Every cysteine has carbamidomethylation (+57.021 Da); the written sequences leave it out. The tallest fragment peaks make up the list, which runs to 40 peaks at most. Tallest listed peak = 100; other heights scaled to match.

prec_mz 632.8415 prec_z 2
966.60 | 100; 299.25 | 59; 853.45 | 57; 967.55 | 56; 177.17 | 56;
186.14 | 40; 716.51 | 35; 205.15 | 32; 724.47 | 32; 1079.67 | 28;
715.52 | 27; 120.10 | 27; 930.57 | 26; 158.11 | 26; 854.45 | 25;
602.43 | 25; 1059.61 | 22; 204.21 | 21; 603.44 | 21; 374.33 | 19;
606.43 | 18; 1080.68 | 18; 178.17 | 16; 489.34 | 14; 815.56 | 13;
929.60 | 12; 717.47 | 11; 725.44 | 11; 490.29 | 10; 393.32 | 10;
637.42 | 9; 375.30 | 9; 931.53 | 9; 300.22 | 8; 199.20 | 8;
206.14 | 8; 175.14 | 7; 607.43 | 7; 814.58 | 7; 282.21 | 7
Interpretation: NAILESMIFAR
Estimated probability: 99%
Runners-up: nothing close
PTMs: none | Theoretical neutral mass: 1263.6645 Da | Precursor mass error: +3.1 ppm | Share of listed intensity explained: 56% | Bond coverage: 7 of 10 | Species: Nitrosopumilus maritimus | Measured neutral mass: 1263.668 Da
Fragment annotation:
966.60 | 100 "y8"; 299.25 | 59 "b3"; 853.45 | 57 "y7"; 967.55 | 56 "y8 M+1"; 177.17 | 56 "unknown";
186.14 | 40 "b2"; 716.51 | 35 "unknown"; 205.15 | 32 "unknown"; 724.47 | 32 "y6"; 1079.67 | 28 "y9";
715.52 | 27 "unknown"; 120.10 | 27 "immonium F"; 930.57 | 26 "unknown"; 158.11 | 26 "a2 or y1-NH3"; 854.45 | 25 "y7 M+1";
602.43 | 25 "unknown"; 1059.61 | 22 "unknown"; 204.21 | 21 "unknown"; 603.44 | 21 "unknown"; 374.33 | 19 "unknown";
606.43 | 18 "unknown"; 1080.68 | 18 "y9 M+1"; 178.17 | 16 "unknown"; 489.34 | 14 "y4-NH3"; 815.56 | 13 "unknown";
929.60 | 12 "unknown"; 717.47 | 11 "unknown"; 725.44 | 11 "y6 M+1"; 490.29 | 10 "unknown"; 393.32 | 10 "y3";
637.42 | 9 "y5"; 375.30 | 9 "unknown"; 931.53 | 9 "unknown"; 300.22 | 8 "unknown"; 199.20 | 8 "unknown";
206.14 | 8 "unknown"; 175.14 | 7 "y1"; 607.43 | 7 "unknown"; 814.58 | 7 "unknown"; 282.21 | 7 "b3-NH3"

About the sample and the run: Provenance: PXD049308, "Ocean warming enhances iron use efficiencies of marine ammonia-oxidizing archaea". Biological source: Nitrosopumilus maritimus SCM1. Mid-exponential cells; proteins extracted by modified bead-beating method, trypsin digested; LC-MS/MS on Dionex nanoLC coupled to Thermo Orbitrap Fusion. Conditions of this sample: strain: SCM1; material: whole cells; medium: trace metal clean medium with 1 mM ammonia. Digestion: trypsin. MS instrument: Orbitrap Fusion. The fragment scans are low resolution (about ±0.5 m/z).